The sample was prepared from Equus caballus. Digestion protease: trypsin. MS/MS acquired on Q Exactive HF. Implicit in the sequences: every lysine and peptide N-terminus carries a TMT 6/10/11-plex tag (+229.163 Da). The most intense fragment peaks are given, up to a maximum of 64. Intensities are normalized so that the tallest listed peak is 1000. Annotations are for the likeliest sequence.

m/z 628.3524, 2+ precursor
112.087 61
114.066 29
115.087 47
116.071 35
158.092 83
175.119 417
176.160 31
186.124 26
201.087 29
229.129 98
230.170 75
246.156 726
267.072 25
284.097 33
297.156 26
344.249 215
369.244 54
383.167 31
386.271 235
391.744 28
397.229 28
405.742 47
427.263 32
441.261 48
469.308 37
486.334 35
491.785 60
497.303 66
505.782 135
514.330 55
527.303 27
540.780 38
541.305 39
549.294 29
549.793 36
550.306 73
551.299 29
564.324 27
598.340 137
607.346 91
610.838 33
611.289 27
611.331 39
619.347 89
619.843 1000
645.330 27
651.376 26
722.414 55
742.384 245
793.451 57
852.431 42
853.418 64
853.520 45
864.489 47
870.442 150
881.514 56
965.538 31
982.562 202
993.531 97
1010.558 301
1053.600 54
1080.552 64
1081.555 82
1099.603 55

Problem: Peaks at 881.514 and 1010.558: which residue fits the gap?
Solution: The separation is 129.044, consistent with glutamate (E) at residue mass 129.043.

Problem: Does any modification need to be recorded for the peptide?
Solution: No modifications to list.

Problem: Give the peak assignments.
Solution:
- 175.12: y1
- 246.16: y2
- 645.33: y7
- 742.38: y8
- 870.44: y9
- 386.27: b1
- 514.33: b2
- 405.74: b6^2+
- 881.51: b7
- 441.26: b7^2+
- 1010.56: b8
- 505.78: b8^2+
- 541.31: b9^2+
- 158.09: y1-NH3
- 229.13: y2-NH3
- 852.43: y9-H2O
- 853.42: y9-NH3
- 497.30: b2-NH3
- 651.38: b4-NH3
- 722.41: b5-NH3
- 793.45: b6-NH3
- 397.23: b6-NH3^2+
- 864.49: b7-NH3
- 993.53: b8-NH3
- 486.33: a2
- 853.52: a7
- 982.56: a8
- 619.35: precursor-H2O^2+
- 619.84: precursor-NH3^2+
- 201.09: AE internal
- 297.16: PGAA internal
- 112.09: immonium R-NH3
- 230.17: intact tag

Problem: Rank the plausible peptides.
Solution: RQPGAAAEAR
ID confidence: very high, 99%

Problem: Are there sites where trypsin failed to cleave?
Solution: Total missed: 1 (after R1).

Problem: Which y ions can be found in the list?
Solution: y1, y2, y7, y8 and y9.

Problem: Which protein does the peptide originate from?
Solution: Transmembrane protein 38B (TMEM38B, F7BD42), residues 79 to 88.